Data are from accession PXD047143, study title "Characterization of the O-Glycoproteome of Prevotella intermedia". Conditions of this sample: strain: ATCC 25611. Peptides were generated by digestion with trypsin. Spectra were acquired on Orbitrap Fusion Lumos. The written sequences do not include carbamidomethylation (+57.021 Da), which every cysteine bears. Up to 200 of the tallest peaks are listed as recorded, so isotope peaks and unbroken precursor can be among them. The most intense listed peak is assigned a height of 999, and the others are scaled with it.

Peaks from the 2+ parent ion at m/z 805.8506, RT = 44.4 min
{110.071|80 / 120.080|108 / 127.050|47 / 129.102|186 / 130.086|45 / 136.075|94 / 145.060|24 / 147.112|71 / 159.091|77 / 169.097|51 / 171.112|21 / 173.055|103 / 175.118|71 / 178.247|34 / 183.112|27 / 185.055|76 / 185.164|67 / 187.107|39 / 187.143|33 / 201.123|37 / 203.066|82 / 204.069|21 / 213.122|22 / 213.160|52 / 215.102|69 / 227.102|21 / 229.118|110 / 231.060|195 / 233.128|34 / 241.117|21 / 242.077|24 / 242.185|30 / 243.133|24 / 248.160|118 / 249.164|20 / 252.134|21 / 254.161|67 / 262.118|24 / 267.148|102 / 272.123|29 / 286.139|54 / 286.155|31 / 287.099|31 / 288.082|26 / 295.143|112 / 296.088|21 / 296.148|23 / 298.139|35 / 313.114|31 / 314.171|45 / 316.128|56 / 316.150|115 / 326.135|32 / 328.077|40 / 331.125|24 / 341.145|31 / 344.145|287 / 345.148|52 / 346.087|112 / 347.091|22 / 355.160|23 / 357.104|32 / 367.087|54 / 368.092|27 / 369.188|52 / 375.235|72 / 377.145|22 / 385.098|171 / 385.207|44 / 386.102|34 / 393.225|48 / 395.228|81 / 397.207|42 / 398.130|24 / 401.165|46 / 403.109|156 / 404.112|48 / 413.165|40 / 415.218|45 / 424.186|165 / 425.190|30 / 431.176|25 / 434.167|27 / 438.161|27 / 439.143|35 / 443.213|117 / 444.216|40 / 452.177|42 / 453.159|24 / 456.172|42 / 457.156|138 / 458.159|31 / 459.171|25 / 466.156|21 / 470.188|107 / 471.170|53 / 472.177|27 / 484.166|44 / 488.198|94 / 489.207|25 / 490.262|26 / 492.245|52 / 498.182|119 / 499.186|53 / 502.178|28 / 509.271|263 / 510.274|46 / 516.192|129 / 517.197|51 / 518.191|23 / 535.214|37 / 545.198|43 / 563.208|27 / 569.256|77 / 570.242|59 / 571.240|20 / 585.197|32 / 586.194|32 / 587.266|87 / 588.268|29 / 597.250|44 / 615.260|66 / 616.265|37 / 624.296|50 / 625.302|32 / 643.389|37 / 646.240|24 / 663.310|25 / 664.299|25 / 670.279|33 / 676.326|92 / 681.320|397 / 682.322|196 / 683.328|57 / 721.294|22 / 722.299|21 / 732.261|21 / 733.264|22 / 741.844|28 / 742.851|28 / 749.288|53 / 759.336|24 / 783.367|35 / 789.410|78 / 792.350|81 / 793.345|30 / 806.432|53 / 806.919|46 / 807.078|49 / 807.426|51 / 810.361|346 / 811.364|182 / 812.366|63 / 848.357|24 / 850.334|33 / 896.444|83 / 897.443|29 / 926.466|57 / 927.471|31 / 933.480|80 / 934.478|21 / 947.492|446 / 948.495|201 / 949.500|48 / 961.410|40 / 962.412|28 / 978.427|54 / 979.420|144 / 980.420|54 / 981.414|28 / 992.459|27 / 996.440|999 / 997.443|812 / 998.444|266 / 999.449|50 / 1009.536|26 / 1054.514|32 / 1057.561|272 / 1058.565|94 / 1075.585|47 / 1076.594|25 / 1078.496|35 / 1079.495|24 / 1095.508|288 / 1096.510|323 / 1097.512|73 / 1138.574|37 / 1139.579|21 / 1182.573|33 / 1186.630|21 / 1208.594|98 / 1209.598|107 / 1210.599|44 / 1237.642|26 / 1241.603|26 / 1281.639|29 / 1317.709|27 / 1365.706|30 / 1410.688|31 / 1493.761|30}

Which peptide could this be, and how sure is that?
1. GDN[+0.9840]DLVWEGDNFTK: 98%

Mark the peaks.
996.440 y8, 997.443 y8 13C, 681.320 y6, 810.361 y7, 1096.510 y9 13C, 1095.508 y9, 344.145 internal-N[+0.9840]DL, 998.444 y8 13C2, 509.271 y4, 682.322 y6 13C, 231.060 internal-DN[+0.9840], 129.102 y1-H2O, 811.364 y7 13C, 385.098 b4-H2O, 403.109 b4, 979.420 y8-NH3, 516.192 b5, 498.182 b5-H2O, 248.160 y2, 443.213 internal-N[+0.9840]DLV, 346.087 internal-DN[+0.9840]D, 229.118 internal-DL, 120.080 F immonium, 1209.598 y10 13C, 173.055 b2, 1208.594 y10, 488.198 a5, 587.266 a6, 203.066 internal-DN[+0.9840]-CO, 792.350 y7-H2O, 395.228 y3, 159.091 W immonium, 1097.512 y9 13C2, 147.112 y1, 185.164 internal-LV-CO, 615.260 b6, 812.366 y7 13C2, 683.328 y6 13C2, 316.128 internal-WE, 978.427 y8-H2O, 980.420 y8-NH3 13C, 499.186 b5-H2O 13C, 213.160 internal-LV, 492.245 y4-NH3, 345.148 internal-N[+0.9840]DL 13C, 517.197 b5 13C, 624.296 y5, 999.449 y8 13C3, 404.112 b4 13C, 510.274 y4 13C, 130.086 y1-NH3, 1210.599 y10 13C2, 597.250 b6-H2O, 444.216 internal-N[+0.9840]DLV 13C, 616.265 b6 13C, 201.123 internal-DL-CO, 386.102 b4-H2O 13C, 625.302 y5 13C, 286.155 internal-VW, 287.099 internal-GDN, 588.268 a6 13C, 981.414 y8-NH3 13C2, 434.167 internal-GDNF, 288.082 b3, 459.171 internal-DN[+0.9840]DL, 663.310 y6-H2O, 145.060 a2, 262.118 internal-NF, 377.145 internal-DNF, 347.091 internal-DN[+0.9840]D 13C, 204.069 internal-DN[+0.9840]-CO 13C, 249.164 y2 13C